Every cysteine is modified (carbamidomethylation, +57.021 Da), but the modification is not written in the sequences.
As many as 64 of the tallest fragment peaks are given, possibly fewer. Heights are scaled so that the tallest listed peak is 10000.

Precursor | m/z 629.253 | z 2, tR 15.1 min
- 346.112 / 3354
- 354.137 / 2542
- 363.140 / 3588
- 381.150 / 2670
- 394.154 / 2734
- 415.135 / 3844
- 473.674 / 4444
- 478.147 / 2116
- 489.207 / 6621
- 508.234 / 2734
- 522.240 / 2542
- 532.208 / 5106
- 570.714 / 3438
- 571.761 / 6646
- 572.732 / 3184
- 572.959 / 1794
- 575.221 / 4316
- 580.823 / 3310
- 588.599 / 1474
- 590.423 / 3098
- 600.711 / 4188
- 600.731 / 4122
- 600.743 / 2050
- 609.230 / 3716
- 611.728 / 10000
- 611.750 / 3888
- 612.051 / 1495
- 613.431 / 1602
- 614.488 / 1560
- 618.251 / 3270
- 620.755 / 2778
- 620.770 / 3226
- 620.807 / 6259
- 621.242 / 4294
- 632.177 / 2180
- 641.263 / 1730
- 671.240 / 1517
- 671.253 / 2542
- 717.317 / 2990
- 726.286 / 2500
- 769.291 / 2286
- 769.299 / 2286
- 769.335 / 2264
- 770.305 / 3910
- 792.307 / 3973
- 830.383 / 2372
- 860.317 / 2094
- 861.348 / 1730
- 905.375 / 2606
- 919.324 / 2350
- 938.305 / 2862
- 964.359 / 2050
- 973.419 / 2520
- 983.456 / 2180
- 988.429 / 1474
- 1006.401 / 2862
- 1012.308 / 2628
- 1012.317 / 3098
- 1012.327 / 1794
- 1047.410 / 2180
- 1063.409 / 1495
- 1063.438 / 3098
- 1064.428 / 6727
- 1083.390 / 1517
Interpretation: GHGECVEY(ph)VK
Conf.: 99%
Chemical formula: C50H77N14O20PS; Calculated mass: 1256.4897 Da; Matched intensity: 19%; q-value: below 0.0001; Organism: Homo sapiens; Precursor neutral mass: 1256.491 Da; Order not fixed by the main ion series: V9-K10
Peak annotations:
b4-H2O 363.140
b4 381.150
y3 489.207
y8^2 532.208
y9^2 600.743
y4 618.251
y5 717.317
b7 769.291
y6-NH3 860.317
y7 1006.401
b8 1012.327
y8 1063.409

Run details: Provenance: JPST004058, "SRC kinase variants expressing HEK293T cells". The biological source of the sample is Homo sapiens. The sample: strain: HEK293T; material: cell lysate; extract: TiO2 phosphopeptide enrichment. The digest was prepared with trypsin.